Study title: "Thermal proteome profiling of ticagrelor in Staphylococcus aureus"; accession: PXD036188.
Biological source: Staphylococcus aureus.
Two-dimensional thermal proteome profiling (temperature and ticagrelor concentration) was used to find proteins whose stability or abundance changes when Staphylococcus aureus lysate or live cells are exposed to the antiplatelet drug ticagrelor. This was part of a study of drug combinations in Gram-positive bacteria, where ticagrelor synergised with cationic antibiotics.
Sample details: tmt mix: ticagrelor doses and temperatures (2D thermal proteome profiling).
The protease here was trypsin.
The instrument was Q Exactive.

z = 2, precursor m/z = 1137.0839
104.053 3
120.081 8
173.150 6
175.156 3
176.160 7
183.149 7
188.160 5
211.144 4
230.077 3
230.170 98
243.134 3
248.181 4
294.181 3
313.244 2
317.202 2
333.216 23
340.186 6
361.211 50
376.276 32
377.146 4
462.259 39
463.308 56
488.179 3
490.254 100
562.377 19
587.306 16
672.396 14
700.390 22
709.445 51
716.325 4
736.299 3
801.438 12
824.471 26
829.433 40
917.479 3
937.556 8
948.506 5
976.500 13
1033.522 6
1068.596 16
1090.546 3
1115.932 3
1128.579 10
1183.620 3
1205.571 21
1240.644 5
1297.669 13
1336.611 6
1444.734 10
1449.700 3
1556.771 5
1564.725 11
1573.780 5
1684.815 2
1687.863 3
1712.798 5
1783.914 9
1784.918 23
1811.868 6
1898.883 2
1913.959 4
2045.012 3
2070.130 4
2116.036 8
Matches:
  (tmt)-MEPIEFGGDMIDFVSK(tmt), probability 0.99
Molecular formula: C97[13C]8H163N19[15N]2O30S2
Calculated mass: 2272.1525 Da
Precursor error: +0.3 ppm
Share of listed intensity explained: 87%
Bond coverage: 15 of 15
Precursor neutral mass: 2272.153 Da
Order taken from the database: none
What each peak is: 104.053 is Imm-M, 120.081 is Imm-F, 183.149 is PI-CO internal, 211.144 is PI internal, 230.077 is GGD internal, 230.170 is cleaved tag, 243.134 is IE internal, 333.216 is a1, 340.186 is EPI internal, 361.211 is b1, 376.276 is y1, 377.146 is FGGD internal, 462.259 is a2, 463.308 is y2, 490.254 is b2, 562.377 is y3, 587.306 is b3, 672.396 is a4, 700.390 is b4, 709.445 is y4, 801.438 is a5, 824.471 is y5, 829.433 is b5, 937.556 is y6, 948.506 is a6, 976.500 is b6, 1033.522 is b7, 1068.596 is y7, 1090.546 is b8, 1128.579 is prec-NH3 2+, 1183.620 is y8, 1205.571 is b9, 1240.644 is y9, 1297.669 is y10, 1336.611 is b10, 1444.734 is y11, 1449.700 is b11, 1564.725 is b12, 1573.780 is y12, 1783.914 is y14